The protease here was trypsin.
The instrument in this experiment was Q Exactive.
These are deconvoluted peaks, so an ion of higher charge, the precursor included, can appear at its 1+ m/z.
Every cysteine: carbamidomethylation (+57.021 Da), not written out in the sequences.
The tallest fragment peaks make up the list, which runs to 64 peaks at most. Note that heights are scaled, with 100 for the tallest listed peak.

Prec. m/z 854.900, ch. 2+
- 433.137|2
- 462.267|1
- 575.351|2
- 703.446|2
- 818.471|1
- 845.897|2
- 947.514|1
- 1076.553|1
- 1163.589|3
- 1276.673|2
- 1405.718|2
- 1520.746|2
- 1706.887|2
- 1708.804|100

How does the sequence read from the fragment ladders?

Taking the precursor at m/z 854.900 with its charge of 2+, we get a neutral mass of 1707.785 Da.

y ions in order from the C-terminus, measured from water plus a proton (19.018):
y(n) 462.267: +443.249 = residues not identified by this step
y(n) 575.351: +113.084 = L/I
y(n) 703.446: +128.095 = K
y(n) 818.471: +115.025 = D
y(n) 947.514: +129.043 = E
y(n) 1076.553: +129.039 = E
y(n) 1163.589: +87.036 = S
y(n) 1276.673: +113.084 = L/I
y(n) 1405.718: +129.045 = E
y(n) 1520.746: +115.028 = D
Last y ion to MH+: 188.05 = tentatively G + M, order unknown

From these steps alone: [188.05 Da]DELSEEDKL[443.249 Da]. I and L are not distinguished.

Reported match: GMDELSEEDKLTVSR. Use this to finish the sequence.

188.05: GM, 188.062 by calculation
443.249: TVSR, 443.249 by calculation
Its calculated mass is 1707.799 Da, and the precursor gives 1707.785.

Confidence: near certain
Ions assigned:
m/z 433.137: b4
m/z 462.267: y4
m/z 575.351: y5
m/z 703.446: y6
m/z 818.471: y7
m/z 845.897: precursor-H2O^2
m/z 947.514: y8
m/z 1076.553: y9
m/z 1163.589: y10
m/z 1276.673: y11
m/z 1405.718: y12
m/z 1520.746: y13
m/z 1708.804: precursor